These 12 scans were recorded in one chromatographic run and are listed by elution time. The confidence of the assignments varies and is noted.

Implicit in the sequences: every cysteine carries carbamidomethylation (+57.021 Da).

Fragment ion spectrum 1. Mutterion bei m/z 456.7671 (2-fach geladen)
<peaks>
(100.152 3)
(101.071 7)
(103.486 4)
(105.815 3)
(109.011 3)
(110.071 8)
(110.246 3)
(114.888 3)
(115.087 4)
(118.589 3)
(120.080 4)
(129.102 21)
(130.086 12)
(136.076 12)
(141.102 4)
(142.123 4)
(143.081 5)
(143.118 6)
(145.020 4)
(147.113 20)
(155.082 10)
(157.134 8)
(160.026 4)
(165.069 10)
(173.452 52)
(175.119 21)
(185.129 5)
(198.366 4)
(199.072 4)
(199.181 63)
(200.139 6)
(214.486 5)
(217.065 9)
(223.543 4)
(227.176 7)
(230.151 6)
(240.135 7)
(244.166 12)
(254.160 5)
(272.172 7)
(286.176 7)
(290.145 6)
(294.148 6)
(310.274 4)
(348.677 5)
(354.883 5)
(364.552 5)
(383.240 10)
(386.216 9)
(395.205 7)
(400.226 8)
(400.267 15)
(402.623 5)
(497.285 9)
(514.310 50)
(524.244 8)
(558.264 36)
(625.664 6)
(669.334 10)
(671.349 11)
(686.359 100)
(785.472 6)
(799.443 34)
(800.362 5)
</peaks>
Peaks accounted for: [(147.113, "y1"), (400.267, "y3"), (514.310, "y4"), (686.359, "y6"), (799.443, "y7"), (400.226, "y7^2+"), (227.176, "b2"), (129.102, "y1-18"), (130.086, "y1-17"), (383.240, "y3-17"), (497.285, "y4-17"), (669.334, "y6-17"), (199.181, "a2"), (254.160, "int. PR")]
First choice: IIGDNPRK, probability 80%; or something unlisted, probability 20%

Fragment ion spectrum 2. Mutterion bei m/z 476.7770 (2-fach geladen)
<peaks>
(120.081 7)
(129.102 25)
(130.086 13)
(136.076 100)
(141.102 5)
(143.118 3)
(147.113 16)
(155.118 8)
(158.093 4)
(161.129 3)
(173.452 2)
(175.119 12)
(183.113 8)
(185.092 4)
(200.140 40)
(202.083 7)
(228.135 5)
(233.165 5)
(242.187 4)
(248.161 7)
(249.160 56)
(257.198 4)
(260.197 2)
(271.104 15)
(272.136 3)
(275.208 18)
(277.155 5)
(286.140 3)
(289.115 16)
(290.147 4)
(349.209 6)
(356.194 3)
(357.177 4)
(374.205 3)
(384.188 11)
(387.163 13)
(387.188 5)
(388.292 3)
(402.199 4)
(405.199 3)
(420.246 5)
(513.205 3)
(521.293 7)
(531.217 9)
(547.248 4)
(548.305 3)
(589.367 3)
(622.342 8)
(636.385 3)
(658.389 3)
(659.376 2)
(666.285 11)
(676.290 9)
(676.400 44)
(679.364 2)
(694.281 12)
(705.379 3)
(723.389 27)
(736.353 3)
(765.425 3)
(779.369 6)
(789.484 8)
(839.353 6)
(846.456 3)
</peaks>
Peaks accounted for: [(147.113, "y1"), (275.208, "y2"), (388.292, "y3"), (589.367, "y5"), (676.400, "y6"), (789.484, "y7"), (277.155, "b2"), (129.102, "y1-18"), (130.086, "y1-17"), (257.198, "y2-18"), (658.389, "y6-18"), (659.376, "y6-17"), (547.248, "b5-18"), (249.160, "a2"), (202.083, "int. SN"), (242.187, "int. IK"), (271.104, "int. SNS-18"), (289.115, "int. SNS"), (402.199, "int. ISNS"), (136.076, "Imm-Y")]
First choice: YISNSIKK, probability 95%
Chemical formula: C43H73N11O13
Precursor error: +0.5 ppm
Cleavages seen: 6 of 7
Protein match: Arginine--tRNA ligase (argS, Q8RG14)

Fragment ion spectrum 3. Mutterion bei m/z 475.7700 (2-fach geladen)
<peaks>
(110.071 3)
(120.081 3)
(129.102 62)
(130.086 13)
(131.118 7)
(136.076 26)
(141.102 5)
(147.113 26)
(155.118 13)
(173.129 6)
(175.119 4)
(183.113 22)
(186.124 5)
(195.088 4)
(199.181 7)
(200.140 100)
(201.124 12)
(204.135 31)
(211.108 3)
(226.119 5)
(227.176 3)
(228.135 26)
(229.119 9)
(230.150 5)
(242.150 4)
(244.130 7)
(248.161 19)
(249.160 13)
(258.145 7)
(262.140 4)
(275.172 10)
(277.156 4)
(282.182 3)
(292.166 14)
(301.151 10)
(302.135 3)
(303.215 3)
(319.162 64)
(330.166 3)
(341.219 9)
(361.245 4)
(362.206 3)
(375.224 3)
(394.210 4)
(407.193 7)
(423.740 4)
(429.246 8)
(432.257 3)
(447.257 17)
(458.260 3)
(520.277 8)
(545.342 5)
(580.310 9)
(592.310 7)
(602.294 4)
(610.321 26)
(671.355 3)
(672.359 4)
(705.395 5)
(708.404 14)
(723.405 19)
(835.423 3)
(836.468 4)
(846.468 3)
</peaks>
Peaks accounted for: none
First choice: no peptide assigned

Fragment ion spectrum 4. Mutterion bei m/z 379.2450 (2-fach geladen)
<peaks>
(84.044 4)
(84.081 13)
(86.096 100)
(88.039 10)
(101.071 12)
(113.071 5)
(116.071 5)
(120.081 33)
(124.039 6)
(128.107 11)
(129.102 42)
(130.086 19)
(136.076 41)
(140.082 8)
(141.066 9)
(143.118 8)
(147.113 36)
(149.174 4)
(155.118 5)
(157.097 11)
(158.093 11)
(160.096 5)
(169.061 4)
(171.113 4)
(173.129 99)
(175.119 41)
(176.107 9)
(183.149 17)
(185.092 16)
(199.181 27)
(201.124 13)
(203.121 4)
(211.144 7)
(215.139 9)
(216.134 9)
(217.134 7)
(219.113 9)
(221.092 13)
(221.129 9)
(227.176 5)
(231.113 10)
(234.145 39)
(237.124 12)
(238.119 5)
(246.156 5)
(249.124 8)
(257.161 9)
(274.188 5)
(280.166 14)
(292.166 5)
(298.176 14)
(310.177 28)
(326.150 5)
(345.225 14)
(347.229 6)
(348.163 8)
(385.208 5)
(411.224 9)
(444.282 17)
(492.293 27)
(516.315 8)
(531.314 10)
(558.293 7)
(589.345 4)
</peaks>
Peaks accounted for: [(147.113, "y1"), (234.145, "y2"), (347.229, "y3"), (444.282, "y4"), (531.314, "y5"), (227.176, "b2"), (129.102, "y1-18"), (130.086, "y1-17"), (216.134, "y2-18"), (199.181, "a2"), (280.166, "int. LSP-18"), (298.176, "int. LSP"), (385.208, "int. SPIS"), (84.081, "Imm-K-17"), (86.096, "Imm-L/I")]
First choice: ILSPISK, probability 40%; or LLSPISK, probability 40%; or something unlisted, probability 20%

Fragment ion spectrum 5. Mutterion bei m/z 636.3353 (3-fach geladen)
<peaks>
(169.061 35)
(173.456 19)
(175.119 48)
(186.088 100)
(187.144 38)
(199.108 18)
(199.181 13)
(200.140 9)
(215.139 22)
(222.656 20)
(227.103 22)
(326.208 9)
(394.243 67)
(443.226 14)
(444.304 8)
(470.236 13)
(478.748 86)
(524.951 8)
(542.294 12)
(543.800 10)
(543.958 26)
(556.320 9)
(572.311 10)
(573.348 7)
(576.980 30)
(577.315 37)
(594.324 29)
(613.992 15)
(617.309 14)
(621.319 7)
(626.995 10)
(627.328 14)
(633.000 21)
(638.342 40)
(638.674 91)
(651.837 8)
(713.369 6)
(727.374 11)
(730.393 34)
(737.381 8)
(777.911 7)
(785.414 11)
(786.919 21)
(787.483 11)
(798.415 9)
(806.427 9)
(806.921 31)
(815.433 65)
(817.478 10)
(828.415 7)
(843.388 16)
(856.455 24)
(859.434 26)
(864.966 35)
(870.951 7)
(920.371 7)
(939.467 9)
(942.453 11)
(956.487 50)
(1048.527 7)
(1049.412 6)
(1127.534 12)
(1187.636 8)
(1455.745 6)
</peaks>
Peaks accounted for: [(828.415, "y7"), (798.415, "y14^2+"), (215.139, "b2"), (200.140, "y2-18"), (187.144, "a2")]
First choice: TIPQPMAVQIANMFFAK, probability 25%; or something unlisted, probability 75%

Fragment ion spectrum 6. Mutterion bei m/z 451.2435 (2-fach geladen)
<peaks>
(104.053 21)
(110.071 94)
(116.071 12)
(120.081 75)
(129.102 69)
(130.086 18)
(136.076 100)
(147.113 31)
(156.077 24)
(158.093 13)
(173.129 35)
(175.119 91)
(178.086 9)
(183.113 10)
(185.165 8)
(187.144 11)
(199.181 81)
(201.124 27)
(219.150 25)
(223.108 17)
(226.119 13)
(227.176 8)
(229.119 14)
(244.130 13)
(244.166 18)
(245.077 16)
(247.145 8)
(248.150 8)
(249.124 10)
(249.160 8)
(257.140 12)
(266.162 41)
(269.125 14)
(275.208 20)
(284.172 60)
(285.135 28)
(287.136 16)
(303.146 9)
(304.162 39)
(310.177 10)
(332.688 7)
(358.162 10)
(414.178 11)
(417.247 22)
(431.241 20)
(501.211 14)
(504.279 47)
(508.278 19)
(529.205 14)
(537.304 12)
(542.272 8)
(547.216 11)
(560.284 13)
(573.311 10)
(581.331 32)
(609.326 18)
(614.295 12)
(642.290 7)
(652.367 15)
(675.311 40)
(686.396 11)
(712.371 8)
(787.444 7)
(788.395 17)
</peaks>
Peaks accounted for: [(147.113, "y1"), (284.172, "y2"), (431.241, "y3"), (560.284, "y4"), (675.311, "y5"), (788.395, "y6"), (227.176, "b2"), (129.102, "y1-18"), (130.086, "y1-17"), (266.162, "y2-18"), (542.272, "y4-18"), (199.181, "a2"), (358.162, "int. LDE"), (414.178, "int. EFH"), (529.205, "int. DEFH"), (110.071, "Imm-H"), (120.081, "Imm-F")]
First choice: LLDEFHK, probability 95%
Chemical formula: C42H64N10O12
Precursor error: +2.1 ppm
Cleavages seen: 6 of 6
Protein match: AlwI restriction endonuclease (HMPREF0397_1779, D5REZ4)

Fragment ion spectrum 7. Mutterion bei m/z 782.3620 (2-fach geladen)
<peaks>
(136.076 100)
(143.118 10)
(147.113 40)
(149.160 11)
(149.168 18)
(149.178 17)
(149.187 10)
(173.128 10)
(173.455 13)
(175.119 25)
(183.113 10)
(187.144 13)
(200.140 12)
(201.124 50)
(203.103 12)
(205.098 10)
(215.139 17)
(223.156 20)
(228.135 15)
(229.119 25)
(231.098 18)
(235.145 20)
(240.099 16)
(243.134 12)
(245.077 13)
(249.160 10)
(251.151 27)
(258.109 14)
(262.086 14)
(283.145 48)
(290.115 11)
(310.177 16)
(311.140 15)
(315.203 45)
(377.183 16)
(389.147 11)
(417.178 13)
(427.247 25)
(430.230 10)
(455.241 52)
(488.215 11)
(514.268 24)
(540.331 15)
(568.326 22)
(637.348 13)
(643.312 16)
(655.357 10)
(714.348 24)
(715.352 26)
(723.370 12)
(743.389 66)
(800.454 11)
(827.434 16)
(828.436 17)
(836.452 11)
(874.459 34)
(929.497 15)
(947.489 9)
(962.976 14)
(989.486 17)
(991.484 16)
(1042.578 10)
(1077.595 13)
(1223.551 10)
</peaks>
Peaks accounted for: none
First choice: none found

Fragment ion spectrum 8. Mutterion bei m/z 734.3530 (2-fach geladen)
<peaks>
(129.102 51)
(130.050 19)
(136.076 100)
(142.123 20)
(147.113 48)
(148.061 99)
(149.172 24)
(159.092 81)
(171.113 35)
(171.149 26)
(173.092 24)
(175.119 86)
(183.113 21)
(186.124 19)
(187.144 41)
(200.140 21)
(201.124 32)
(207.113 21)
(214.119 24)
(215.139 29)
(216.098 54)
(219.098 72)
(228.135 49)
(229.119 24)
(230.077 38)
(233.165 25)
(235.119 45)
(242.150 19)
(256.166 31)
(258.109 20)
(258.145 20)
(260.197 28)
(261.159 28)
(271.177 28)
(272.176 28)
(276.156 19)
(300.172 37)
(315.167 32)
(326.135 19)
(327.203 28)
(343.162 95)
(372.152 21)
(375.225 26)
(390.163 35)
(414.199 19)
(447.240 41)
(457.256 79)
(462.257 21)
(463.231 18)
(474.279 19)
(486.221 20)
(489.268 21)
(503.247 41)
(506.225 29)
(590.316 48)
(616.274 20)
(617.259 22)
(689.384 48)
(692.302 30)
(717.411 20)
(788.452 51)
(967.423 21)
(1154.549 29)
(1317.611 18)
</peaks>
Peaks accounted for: [(148.061, "y1"), (219.098, "y2"), (390.163, "b4"), (503.247, "b5"), (130.050, "y1-18"), (258.109, "b3-18"), (372.152, "b4-18"), (486.221, "b5-17"), (136.076, "Imm-Y")]
First choice: SSTNIQYLNDLAE, probability 85%; or something unlisted, probability 15%
Chemical formula: C62H98N16O25
Precursor error: +1.7 ppm
Cleavages seen: 4 of 12
Protein match: Lipoprotein (HMPREF0397_1581, D5REE6)

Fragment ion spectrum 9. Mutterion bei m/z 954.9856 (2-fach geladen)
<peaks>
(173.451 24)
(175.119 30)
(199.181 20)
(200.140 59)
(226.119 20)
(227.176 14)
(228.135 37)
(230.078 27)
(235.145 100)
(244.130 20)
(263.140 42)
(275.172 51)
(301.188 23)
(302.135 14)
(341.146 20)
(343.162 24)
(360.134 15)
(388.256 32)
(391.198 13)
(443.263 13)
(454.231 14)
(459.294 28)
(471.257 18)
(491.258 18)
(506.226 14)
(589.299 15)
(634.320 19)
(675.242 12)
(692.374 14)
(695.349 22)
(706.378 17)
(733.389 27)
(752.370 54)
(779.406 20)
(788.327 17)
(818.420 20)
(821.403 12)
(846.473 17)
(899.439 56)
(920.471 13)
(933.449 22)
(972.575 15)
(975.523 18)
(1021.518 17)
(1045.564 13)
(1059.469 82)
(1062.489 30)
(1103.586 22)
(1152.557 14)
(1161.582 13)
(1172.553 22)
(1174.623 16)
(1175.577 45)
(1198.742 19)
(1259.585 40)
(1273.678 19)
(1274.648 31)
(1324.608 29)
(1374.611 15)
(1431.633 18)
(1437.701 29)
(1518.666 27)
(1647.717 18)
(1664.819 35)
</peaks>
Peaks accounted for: none
First choice: unknown
A peptide near this m/z would explain some peaks: YVESGDSLCFGGFTTNR (2+, m/z 955.43): y1 175.119, b2 263.140, y4 491.258, y6 695.349, y7 752.370, y8 899.439, y9 1059.469, y10 1172.553, y11 1259.585, y12 1374.611, y13 1431.633, y14 1518.666, y15 1647.717

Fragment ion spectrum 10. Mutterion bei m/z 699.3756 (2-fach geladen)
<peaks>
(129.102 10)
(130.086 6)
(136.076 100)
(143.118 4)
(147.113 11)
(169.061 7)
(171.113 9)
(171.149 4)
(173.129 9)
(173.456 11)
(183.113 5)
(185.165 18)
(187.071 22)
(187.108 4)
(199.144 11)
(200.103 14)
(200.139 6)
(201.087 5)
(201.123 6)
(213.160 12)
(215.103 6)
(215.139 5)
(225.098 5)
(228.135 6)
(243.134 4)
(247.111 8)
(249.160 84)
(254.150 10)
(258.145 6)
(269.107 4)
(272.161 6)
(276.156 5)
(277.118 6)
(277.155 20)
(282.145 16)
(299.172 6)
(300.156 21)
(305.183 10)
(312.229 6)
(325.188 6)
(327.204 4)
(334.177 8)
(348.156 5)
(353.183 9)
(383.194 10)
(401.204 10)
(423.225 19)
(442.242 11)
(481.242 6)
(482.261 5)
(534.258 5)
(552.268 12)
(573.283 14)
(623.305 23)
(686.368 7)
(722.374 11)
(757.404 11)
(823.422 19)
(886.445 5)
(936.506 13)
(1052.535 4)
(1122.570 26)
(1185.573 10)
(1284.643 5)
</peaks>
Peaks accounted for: none
First choice: unknown
A peptide near this m/z would explain some peaks: EGLAQVVLVGNQEAIMHSAK (3+, m/z 698.71): y1 147.113, b2 187.071, b3 300.156, y3 305.183, y4 442.242, y5 573.283, y6 686.368, y7 757.404, y8 886.445, y11 1185.573, y12 1284.643

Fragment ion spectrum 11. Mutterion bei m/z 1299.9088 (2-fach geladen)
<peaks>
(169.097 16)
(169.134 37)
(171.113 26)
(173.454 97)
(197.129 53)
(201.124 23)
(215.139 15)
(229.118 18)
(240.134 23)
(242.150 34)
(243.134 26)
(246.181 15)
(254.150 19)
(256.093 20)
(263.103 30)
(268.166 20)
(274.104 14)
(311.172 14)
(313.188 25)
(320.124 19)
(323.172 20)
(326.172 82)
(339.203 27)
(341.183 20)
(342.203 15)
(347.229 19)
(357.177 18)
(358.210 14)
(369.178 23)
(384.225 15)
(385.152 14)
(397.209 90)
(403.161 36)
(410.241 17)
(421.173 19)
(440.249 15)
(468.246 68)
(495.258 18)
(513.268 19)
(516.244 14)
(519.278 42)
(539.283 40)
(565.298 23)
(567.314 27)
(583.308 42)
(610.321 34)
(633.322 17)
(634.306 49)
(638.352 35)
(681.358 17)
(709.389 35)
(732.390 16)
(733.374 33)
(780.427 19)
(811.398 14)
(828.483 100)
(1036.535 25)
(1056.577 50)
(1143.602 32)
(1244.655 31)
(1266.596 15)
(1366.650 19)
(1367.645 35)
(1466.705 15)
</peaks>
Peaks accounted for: none
First choice: no peptide assigned

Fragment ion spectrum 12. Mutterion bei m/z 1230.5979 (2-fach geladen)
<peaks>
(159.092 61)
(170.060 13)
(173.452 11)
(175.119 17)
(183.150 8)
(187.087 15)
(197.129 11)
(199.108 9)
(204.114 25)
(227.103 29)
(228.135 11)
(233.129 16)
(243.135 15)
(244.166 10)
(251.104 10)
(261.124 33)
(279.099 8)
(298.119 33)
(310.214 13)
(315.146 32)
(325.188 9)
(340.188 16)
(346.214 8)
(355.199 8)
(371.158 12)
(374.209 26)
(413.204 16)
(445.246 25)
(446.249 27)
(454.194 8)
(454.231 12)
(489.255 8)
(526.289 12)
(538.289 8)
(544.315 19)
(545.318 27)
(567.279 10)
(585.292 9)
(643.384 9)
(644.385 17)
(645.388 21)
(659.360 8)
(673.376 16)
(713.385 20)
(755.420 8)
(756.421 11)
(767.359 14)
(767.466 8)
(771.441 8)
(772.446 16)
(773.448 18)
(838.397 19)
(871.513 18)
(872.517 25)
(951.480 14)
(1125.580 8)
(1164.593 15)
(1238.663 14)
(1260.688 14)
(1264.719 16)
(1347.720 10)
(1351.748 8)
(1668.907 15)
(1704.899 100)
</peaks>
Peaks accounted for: none
First choice: unknown

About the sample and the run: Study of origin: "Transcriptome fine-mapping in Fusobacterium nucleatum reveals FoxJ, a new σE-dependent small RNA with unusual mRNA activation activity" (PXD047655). The sample was prepared from Fusobacterium nucleatum subsp. nucleatum ATCC 23726. The sample: strain: ATCC 23726; material: cells; genome: NZ_CP028109.1. Digested with trypsin. Instrument used: Orbitrap Fusion. Fragmentation used: HCD.